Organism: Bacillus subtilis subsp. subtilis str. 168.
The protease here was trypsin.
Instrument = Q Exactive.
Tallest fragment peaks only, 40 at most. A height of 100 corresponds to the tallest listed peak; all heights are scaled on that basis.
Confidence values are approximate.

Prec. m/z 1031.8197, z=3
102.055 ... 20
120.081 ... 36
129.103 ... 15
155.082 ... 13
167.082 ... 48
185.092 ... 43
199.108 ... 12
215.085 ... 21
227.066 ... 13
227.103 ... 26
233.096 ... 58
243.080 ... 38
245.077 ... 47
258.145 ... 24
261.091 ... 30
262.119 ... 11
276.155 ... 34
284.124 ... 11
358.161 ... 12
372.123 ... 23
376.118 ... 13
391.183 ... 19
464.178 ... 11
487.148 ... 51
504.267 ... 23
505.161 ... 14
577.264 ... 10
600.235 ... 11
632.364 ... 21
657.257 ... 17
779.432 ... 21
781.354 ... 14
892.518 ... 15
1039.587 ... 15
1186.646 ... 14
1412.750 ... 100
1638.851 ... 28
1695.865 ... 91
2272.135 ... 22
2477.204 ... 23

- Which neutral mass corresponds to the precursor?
  By the relation M = (m/z − 1.00728) × 3, M is 3092.437 Da.

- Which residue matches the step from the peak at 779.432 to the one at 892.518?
  Delta = 113.086; match: leucine or isoleucine (L/I) (residue mass 113.084).

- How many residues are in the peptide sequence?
  A total of 26 residues.

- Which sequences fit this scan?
  EMEDLGFSDFNLGPEPEFFLFKLDEK
Posterior probability: 99%

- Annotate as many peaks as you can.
  276.155 y(2) | 391.183 y(3) | 504.267 y(4) | 632.364 y(5) | 779.432 y(6) | 892.518 y(7) | 1039.587 y(8) | 1186.646 y(9) | 1412.750 y(11) | 1638.851 y(13) | 1695.865 y(14) | 2272.135 y(19) | 261.091 b(2) | 505.161 b(4) | 129.103 y(1)-H2O | 258.145 y(2)-H2O | 243.080 b(2)-H2O | 372.123 b(3)-H2O | 487.148 b(4)-H2O | 600.235 b(5)-H2O | 657.257 b(6)-H2O | 102.055 a(1) | 233.096 a(2) | 155.082 internal GP | 199.108 internal PE-CO | 227.066 internal ED-H2O | 227.103 internal PE | 245.077 internal ED | 262.119 internal FN | 284.124 internal GPE | 358.161 internal EDL | 376.118 internal MED | 464.178 internal SDFN | 120.081 Imm-F